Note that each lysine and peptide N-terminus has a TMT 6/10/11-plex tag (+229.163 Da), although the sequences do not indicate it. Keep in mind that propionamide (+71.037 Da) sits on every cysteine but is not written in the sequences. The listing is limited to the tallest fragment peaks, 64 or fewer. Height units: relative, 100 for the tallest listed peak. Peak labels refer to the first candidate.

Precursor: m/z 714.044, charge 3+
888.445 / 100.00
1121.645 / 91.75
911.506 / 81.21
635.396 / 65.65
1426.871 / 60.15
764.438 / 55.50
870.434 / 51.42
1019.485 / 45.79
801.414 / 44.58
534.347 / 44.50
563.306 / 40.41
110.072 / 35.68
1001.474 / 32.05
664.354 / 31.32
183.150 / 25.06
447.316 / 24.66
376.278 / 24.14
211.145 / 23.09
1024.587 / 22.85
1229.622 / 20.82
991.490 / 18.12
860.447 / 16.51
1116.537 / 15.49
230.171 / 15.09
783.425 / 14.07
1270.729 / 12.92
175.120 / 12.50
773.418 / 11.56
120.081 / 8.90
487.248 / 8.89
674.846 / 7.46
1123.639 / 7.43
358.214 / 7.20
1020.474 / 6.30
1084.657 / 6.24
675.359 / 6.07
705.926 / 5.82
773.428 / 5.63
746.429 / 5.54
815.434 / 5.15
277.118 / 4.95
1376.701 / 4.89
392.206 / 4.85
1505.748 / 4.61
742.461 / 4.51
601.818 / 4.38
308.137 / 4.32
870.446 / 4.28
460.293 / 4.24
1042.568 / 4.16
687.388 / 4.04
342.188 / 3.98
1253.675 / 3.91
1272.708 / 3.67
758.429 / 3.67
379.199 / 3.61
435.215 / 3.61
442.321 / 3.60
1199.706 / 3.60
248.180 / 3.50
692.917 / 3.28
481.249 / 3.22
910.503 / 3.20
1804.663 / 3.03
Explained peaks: imm H = 110.07, imm F = 120.08, int PL-28 = 183.15, int PL = 211.15, cleaved tag = 230.17, int FE = 277.12, int MPL = 342.19, int PLF = 358.21, y1 = 376.28, b5-18(2+) = 392.21, y2 = 447.32, y3 = 534.35, b3 = 563.31, y4 = 635.40, b4 = 664.35, y5-18 = 746.43, y5 = 764.44, a5 = 773.42, b5 = 801.41, a6 = 860.45, b6-18 = 870.43, b6 = 888.45, y6 = 911.51, a7 = 991.49, b7-18 = 1001.47, b7 = 1019.49, y7 = 1024.59, b8 = 1116.54, y8 = 1121.65, b9 = 1229.62, b10 = 1376.70, b11 = 1505.75
Best match: FADTHSMPLFETSAK (confident)
Calculated mass: 2139.1076 Da; Cleavages seen: 12 of 14; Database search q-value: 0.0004; Protein match: Ras-related protein Rab-33B (Rab33b, O35963); Precursor neutral mass: 2139.110 Da; Order taken from the database: F1-D3

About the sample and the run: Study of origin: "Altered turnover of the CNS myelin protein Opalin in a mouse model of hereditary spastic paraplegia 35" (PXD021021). Organism of origin: Mus musculus. The sample: material: brain myelin; mixed conditions: wild type and FA2H knockout at 6, 13 and 17 months. The proteins underwent trypsin digestion. The data come from LTQ Orbitrap Velos. Where isotope peaks gave a fragment's charge, it was converted to its singly charged m/z.